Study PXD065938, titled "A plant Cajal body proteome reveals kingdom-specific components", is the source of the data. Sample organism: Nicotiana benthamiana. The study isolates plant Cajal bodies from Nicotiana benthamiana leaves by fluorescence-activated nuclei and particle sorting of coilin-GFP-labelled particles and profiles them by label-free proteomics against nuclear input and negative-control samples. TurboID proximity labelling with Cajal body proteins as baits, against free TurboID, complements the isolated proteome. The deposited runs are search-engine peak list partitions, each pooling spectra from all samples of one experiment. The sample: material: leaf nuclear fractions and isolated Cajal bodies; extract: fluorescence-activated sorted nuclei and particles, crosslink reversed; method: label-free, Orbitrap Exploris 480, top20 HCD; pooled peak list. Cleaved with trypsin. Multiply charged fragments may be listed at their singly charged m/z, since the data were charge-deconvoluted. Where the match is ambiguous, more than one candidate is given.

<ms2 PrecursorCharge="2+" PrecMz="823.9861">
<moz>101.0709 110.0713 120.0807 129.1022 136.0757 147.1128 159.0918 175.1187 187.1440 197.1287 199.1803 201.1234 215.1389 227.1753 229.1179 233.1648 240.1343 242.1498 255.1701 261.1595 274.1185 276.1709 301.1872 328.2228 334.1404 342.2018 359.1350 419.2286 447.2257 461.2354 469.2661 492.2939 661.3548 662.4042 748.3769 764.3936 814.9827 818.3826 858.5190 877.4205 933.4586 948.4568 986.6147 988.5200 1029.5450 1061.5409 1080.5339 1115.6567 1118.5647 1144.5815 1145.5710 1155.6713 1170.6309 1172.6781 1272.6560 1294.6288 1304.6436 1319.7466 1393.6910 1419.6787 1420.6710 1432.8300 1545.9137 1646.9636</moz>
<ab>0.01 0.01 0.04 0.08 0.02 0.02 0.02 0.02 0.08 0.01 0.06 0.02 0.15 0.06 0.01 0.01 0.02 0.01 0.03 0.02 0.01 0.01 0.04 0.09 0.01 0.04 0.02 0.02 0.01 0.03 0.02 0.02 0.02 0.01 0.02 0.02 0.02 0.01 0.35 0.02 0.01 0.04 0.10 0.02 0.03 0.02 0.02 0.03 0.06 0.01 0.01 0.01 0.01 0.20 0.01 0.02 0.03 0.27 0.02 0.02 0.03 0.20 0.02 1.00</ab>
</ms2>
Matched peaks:
y1+ +R	175.1187
y4+ +FGI	492.2939
y6+ +AV	662.4042
y8+ +PV	858.5190
y9+ +K	986.6147
y10+ +E	1115.6567
y11+ +G	1172.6781
y12+ +F	1319.7466
y13+ +L	1432.8300
y14+ +L	1545.9137
b2+ +TL	215.1389
b3+ +L	328.2228
b6+ +FGE	661.3548
b11+	1155.6713
b2-H2O+	197.1287
a2+	187.1440
precursor-H2O++	814.9827
precursor+	1646.9636
internal LL-CO	199.1803
internal LL	227.1753
internal LF-CO	233.1648
internal LF	261.1595
internal FGE	334.1404
internal LFGE	447.2257
immonium F	120.0807
Best match: TLLFGEKPVAVFGIR (confidence 0.99)
Mods: none
Mass error: +1.3 ppm
Bond coverage: 10 of 14
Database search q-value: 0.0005
Order taken from the database: P8-V9, A10-V11, F12-I14